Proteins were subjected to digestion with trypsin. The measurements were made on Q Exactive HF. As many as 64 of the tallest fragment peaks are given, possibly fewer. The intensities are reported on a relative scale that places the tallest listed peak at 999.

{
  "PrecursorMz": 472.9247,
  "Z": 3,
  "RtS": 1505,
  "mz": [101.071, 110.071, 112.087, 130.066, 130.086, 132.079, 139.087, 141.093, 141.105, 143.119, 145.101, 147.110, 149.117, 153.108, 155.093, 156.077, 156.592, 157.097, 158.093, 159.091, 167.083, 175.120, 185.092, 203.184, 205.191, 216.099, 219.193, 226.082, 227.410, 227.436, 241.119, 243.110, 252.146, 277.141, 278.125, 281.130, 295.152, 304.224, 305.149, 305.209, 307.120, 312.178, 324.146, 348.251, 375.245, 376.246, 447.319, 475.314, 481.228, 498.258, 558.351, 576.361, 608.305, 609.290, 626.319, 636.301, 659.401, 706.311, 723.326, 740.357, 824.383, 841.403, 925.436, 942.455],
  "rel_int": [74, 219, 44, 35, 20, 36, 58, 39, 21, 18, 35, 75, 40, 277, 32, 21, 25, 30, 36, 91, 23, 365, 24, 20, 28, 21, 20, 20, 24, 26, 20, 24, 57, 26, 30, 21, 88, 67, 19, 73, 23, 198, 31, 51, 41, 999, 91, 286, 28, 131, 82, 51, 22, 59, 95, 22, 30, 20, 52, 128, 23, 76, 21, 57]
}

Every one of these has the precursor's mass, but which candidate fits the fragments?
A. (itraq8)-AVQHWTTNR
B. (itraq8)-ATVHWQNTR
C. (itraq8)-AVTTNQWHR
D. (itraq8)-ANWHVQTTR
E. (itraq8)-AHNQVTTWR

Option C.

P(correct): 99%
Interpreted peaks: 101.071 (imm. Q); 110.071 (imm. H); 112.087 (imm. R-NH3); 156.592 (y2++); 158.093 (y1-NH3); 159.091 (imm. W); 175.120 (y1); 216.099 (internal TN); 241.119 (y3-NH3++); 243.110 (internal NQ); 295.152 (y2-NH3); 305.149 (y4-NH3++); 312.178 (y2); 324.146 (internal WH); 348.251 (a1); 376.246 (b1); 447.319 (a2); 475.314 (b2); 481.228 (y3-NH3); 498.258 (y3); 558.351 (b3-H2O); 576.361 (b3); 608.305 (y4-H2O); 609.290 (y4-NH3); 626.319 (y4); 659.401 (b4-H2O); 723.326 (y5-NH3); 740.357 (y5); 824.383 (y6-NH3); 841.403 (y6); 925.436 (y7-NH3); 942.455 (y7)